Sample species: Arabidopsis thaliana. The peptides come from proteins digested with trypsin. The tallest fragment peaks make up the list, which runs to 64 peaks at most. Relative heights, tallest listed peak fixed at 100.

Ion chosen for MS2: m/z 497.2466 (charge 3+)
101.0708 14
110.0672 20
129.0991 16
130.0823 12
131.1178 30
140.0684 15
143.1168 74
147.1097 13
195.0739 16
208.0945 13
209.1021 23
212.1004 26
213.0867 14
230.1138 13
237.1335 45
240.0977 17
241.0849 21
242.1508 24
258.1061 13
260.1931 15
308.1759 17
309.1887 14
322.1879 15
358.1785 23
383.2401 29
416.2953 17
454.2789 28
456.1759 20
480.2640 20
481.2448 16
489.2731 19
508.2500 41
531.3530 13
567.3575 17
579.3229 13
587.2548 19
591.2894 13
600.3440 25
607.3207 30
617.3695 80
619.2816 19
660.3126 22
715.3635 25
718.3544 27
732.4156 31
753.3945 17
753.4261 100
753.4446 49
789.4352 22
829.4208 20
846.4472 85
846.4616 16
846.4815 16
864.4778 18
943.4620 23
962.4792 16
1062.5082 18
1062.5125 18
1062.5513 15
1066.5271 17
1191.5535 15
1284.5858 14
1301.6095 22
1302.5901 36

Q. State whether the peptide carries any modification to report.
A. None.

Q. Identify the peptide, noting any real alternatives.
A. GLQETDGGDSNRLK, 0.99

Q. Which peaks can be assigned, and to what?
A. y2 = 260.1931; y3 = 416.2953; y5 = 617.3695; y5(2+) = 309.1887; y8 = 846.4472; y9(2+) = 481.2448; y10 = 1062.5125; y11 = 1191.5535; y12(2+) = 660.3126; y5-17 = 600.3440; y6-17 = 715.3635; y8-17 = 829.4208; y9-18 = 943.4620; y12-18 = 1301.6095; y12-17 = 1302.5901; a2 = 143.1168; imm. Q = 101.0708

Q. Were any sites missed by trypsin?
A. 1 altogether: after R12.